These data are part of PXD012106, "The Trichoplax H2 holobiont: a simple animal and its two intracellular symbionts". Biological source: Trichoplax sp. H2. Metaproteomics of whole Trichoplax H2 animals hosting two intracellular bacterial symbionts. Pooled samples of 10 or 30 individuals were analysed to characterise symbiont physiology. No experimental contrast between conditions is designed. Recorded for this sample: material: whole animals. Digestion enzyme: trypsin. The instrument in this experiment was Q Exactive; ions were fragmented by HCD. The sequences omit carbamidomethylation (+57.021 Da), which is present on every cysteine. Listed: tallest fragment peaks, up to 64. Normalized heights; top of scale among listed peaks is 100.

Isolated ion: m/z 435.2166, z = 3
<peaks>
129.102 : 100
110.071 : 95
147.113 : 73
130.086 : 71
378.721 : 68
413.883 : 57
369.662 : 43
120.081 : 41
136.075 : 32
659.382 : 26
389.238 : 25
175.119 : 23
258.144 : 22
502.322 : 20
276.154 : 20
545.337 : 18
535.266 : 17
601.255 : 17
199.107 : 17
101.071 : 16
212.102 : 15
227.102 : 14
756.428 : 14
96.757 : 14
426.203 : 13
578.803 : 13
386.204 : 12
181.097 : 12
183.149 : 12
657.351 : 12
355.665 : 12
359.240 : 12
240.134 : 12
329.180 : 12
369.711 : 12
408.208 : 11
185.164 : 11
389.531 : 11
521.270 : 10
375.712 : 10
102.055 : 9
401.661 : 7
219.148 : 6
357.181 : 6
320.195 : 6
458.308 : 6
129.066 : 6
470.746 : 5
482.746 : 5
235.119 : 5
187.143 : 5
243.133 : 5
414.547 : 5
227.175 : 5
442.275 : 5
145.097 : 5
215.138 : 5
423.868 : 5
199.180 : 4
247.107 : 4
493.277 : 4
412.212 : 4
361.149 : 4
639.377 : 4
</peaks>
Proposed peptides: {"M[+15.9949]PEYQHLLEK": "confident"}
Mods: oxidation on M1 | Molecular formula: C58H90N14O18S | Error: +0.1 ppm | Explained intensity: 53% | Cleavages seen: 6 of 9 | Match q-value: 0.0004 | From protein: Transaldolase (TRIADDRAFT_38460, B3SBL6) | Protein positions: 45-54 | Observed mass: 1302.628 Da | Residues the ladder does not order: P2-Q5
Labelled peaks: 129.102: y1-H2O, 110.071: imm(H), 147.113: y1, 130.086: y1-NH3, 413.883: parent-CH4SO^3, 136.075: imm(Y), 389.238: y3, 258.144: y2-H2O, 502.322: y4, 276.154: y2, 101.071: imm(Q), 578.803: y9^2, 386.204: y9^3, 181.097: b2-CH4SO, 521.270: y8-H2O^2, 375.712: y6-NH3^2, 102.055: imm(E), 401.661: b6^2, 320.195: y5^2, 493.277: internal HLLE, 639.377: y5